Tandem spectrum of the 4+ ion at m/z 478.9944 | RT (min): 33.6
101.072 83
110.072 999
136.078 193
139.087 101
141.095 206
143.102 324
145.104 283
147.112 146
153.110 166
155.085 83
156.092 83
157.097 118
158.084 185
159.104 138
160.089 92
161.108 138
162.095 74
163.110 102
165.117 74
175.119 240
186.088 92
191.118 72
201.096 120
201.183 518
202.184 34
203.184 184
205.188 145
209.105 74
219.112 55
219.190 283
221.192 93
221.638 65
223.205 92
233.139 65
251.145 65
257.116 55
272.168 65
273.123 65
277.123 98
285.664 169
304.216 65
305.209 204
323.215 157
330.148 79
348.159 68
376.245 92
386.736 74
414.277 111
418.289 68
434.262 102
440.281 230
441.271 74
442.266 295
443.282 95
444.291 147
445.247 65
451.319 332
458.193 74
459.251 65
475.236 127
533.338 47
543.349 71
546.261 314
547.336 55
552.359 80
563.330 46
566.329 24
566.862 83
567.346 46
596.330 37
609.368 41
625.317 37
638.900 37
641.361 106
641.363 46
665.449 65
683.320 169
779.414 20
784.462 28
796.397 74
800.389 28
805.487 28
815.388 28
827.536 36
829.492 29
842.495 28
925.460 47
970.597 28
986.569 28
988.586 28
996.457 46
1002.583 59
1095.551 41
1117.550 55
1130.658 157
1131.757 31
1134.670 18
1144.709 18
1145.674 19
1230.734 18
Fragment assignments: 175.119: y(1) +R, 546.261: y(5), 683.320: y(6) +H, 796.397: y(7) +L, 925.460: y(8) +E, 442.266: b(1) +[iTRAQ8plex]-H, 221.638: b(1)++, 285.664: b(2)++ +Q, 641.363: b(3) +A, 459.251: b(5)++ +FE, 1117.550: b(7) +AE, 273.123: y(2)-NH3, 458.193: y(4)-NH3, 414.277: a(1), 110.072: imm. H, 305.209: cleaved tag
Likeliest peptide: [iTRAQ8plex]-HQAFEAELHANADR, 99%
Modified residues: an iTRAQ 8-plex tag on the N-terminus | Precursor mass error: -0.5 ppm | Matched intensity: 27% | Source protein: Spectrin alpha chain, non-erythrocytic 1 (SPTAN1, Q13813) | Position in protein: 1592-1605 | Taxon: Homo sapiens

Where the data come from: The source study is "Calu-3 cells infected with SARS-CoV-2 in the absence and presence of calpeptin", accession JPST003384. The sample analysed here came from Homo sapiens. The digest was prepared with trypsin. Spectrometer: TripleTOF 5600.